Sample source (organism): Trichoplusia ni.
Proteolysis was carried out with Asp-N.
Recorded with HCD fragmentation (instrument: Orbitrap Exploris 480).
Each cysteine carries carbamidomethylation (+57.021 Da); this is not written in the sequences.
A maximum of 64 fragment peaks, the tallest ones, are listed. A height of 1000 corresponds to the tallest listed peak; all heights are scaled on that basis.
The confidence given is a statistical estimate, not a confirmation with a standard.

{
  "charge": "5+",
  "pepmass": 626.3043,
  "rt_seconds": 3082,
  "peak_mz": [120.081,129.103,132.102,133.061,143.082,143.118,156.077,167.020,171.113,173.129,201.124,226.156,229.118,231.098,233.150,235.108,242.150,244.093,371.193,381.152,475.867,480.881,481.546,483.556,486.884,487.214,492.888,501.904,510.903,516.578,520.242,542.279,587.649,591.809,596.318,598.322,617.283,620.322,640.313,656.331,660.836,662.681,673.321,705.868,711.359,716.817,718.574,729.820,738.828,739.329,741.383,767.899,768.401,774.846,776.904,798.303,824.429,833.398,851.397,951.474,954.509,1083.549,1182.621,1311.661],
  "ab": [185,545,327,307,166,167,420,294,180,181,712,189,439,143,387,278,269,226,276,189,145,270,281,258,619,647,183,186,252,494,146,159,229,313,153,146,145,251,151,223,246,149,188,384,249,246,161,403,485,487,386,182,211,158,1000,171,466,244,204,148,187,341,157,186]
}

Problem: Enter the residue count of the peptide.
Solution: The peptide is 28 residues long.

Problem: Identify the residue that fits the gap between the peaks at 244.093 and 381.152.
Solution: It works out to 137.059, which fits histidine (H) (residue mass 137.059).

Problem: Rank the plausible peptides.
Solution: DQHTNSDHKPTNTVAAVEVENNKHVETL 99%

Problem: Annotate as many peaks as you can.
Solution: 132.102 (y1), 233.150 (y2), 242.150 (int VAA), 244.093 (b2), 371.193 (int AAVE), 381.152 (b3), 492.888 (b13^3), 542.279 (y9^2), 591.809 (y10^2), 598.322 (y5), 656.331 (y11^2), 705.868 (y12^2), 729.820 (b13-H2O^2), 738.828 (b13^2), 739.329 (b13^2 isotope), 741.383 (y13^2), 767.899 (y14-H2O^2), 768.401 (y14-H2O^2 isotope), 776.904 (y14^2), 798.303 (b7), 954.509 (y8), 1083.549 (y9), 1182.621 (y10), 1311.661 (y11)

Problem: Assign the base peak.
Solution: For m/z 776.904, the assignment is y14^2: the last 14 residues (AAVEVENNKHVETL), charge 2+.

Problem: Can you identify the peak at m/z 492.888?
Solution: m/z 492.888 is labelled b13^3, which refers to the first 13 residues (DQHTNSDHKPTNT), charge 3+.

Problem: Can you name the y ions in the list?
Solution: y1, y2, y5, y8, y9, y10, y11, y12, y13 and y14.